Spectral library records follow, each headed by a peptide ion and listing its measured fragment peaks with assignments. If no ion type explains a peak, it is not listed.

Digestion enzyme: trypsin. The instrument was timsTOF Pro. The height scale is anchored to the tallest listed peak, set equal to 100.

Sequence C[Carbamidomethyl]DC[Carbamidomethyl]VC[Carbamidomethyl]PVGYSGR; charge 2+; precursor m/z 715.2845
232.136 2 y2
254.146 1 int(PVG)
276.065 3 b2
319.171 5 y3
375.130 2 int(DC[Carbamidomethyl]V)
408.098 4 a3
418.084 3 b3-H2O
420.134 2 int(C[Carbamidomethyl]VC[Carbamidomethyl])
436.092 26 b3
482.233 6 y4
507.168 7 a4
535.163 9 b4
539.256 22 y5
638.321 4 y6
667.194 5 a5
677.172 3 b5-H2O
695.190 8 b5
718.352 3 y7-NH3
735.375 100 y7
877.385 5 y8-H2O
891.302 1 b7
895.405 63 y8
994.472 16 y9
1154.506 13 y10
1269.525 1 y11
Confidence in the match: 0.99

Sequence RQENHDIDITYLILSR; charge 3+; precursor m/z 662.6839
333.159 3 b5²⁺
375.229 3 y3
378.204 1 int(ITY)
382.159 9 b6-NH3²⁺
414.209 4 b3
438.697 2 b7-NH3²⁺
457.230 1 int(DIDI)
481.205 2 int(HDID)
488.322 17 y4
491.283 4 int(ITYL)
495.720 1 b8-H2O²⁺
528.250 25 b4
552.758 3 b9-NH3²⁺
601.399 25 y5
602.785 10 b10-H2O²⁺
611.797 3 b10²⁺
637.312 5 a5
647.296 6 b5-H2O
657.012 2 parent-NH3³⁺
665.310 8 b5
684.319 1 b11-H2O²⁺
746.460 3 y6-H2O
764.464 26 y6
780.335 57 b6
847.501 3 y7-H2O
865.424 5 a7
865.512 49 y7
893.414 14 b7
978.592 20 y8
991.418 16 b8-NH3
1008.443 100 b8
1075.614 2 y9-H2O
1093.620 25 y9
1121.529 13 b9
1204.565 26 b10-H2O
1206.719 3 y10
1222.579 5 b10
1385.642 4 b11
1986.028 10 parent
Confidence in the match: 0.99

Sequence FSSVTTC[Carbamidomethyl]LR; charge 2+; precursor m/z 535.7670
217.095 4 b2-H2O
288.199 2 y2
304.125 6 b3-H2O
345.121 3 int(TTC[Carbamidomethyl]-H2O)
363.131 2 int(TTC[Carbamidomethyl])
375.168 2 int(TC[Carbamidomethyl]L)
375.183 2 int(SSVT)
431.202 7 y3-NH3
448.229 18 y3
531.267 2 y4-H2O
532.249 4 y4-NH3
549.278 30 y4
632.316 5 y5-H2O
633.297 4 y5-NH3
650.325 100 y5
749.394 32 y6
818.417 9 y7-H2O
819.401 2 y7-NH3
836.425 64 y7
905.443 9 y8-H2O
923.457 45 y8
Confidence in the match: 0.99

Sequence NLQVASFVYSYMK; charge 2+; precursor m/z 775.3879
228.131 15 b2
356.189 47 b3
405.211 6 int(VASF)
437.250 6 b4-H2O
438.230 4 b4-NH3
441.213 9 y3
455.256 24 b4
504.232 4 y8-NH3²⁺
509.269 6 b5-NH3
526.291 9 b5
528.244 24 y4
589.278 7 y10-NH3²⁺
613.324 7 b6
691.308 29 y5
742.378 8 b7-H2O
766.384 9 parent-H2O²⁺
790.381 30 y6
919.437 5 y7-H2O
937.439 35 y7
1024.473 100 y8
1095.511 51 y9
1194.581 96 y10
1304.627 65 y11-H2O
1305.605 12 y11-NH3
1322.633 25 y11
Confidence in the match: 0.99